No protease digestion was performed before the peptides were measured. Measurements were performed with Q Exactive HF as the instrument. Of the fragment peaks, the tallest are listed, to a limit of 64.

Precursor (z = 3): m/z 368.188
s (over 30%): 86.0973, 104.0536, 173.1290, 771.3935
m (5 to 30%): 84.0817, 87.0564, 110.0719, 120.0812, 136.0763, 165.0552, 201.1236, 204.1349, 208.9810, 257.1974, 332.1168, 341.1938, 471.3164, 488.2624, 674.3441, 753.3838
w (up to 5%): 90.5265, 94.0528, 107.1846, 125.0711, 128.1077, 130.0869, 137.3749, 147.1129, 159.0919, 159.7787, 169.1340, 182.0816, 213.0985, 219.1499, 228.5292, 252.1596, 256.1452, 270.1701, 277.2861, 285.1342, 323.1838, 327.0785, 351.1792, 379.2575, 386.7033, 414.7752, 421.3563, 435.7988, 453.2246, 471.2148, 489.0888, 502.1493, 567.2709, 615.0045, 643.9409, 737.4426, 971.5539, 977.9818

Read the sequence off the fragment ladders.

Precursor (3+) at m/z 368.188: neutral mass 1101.542 Da.

y ions read from the C-terminal end; the starting point is water plus a proton (19.018):
y1 147.1129: +128.0951 = K
y2 204.1349: +57.0220 = G
y3 341.1938: +137.0589 = H
y4 488.2624: +147.0686 = F
y5 674.3441: +186.0817 = W
y6 771.3935: +97.0494 = P
Whole peptide (MH+) minus the last y ion: 331.16 = a gap of unknown composition

That gives <gap 331.16>PWFHGK; these steps do not settle the rest.

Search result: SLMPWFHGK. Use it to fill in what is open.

SLM weighs 331.157, for the gap of 331.16.
Calculated mass 1101.543 Da; observed 1101.542 Da.

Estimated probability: 99%
Peak annotations: 147.1129 (y1); 204.1349 (y2); 341.1938 (y3); 488.2624 (y4); 674.3441 (y5); 771.3935 (y6); 201.1236 (b2); 130.0869 (y1-NH3); 323.1838 (y3-H2O); 173.1290 (a2); 285.1342 (internal-FH); 471.2148 (internal-WFH); 84.0817 (imm(K-NH3)); 86.0973 (imm(L/I)); 104.0536 (imm(M)); 110.0719 (imm(H)); 120.0812 (imm(F)); 159.0919 (imm(W))